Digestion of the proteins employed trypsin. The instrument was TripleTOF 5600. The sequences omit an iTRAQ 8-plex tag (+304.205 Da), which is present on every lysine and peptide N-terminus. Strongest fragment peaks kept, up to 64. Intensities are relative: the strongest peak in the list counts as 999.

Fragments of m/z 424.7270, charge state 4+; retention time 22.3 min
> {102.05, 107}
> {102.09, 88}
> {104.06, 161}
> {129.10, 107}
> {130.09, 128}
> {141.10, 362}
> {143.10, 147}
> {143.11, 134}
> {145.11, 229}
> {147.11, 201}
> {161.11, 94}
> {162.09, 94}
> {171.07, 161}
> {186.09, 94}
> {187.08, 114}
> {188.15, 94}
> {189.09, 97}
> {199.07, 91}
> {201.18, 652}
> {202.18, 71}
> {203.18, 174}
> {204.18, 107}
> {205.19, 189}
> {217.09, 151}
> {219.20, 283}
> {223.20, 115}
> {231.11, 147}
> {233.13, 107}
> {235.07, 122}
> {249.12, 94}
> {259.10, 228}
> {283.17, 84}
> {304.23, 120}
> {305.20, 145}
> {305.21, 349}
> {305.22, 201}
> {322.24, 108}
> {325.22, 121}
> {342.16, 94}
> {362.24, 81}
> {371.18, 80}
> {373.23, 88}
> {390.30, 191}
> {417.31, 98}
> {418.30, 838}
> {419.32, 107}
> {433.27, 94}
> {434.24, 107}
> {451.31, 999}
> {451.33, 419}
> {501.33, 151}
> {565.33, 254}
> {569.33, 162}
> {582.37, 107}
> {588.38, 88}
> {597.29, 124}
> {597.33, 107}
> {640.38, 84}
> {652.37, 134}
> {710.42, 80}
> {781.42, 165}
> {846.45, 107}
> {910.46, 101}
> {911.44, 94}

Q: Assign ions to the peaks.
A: 451.33 is y1 +K, 582.37 is y2 +M, 418.30 is b1 +I, 565.33 is b2 +M[Oxidation], 652.37 is b3 +S, 781.42 is b4 +E, 910.46 is b5 +E, 283.17 is y2-NH3++, 588.38 is b3-CH4SO, 846.45 is b5-CH4SO, 390.30 is a1, 104.06 is imm M, 305.22 is tag ion

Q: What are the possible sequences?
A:
#1 IM[Oxidation]SEEFGMK (0.99)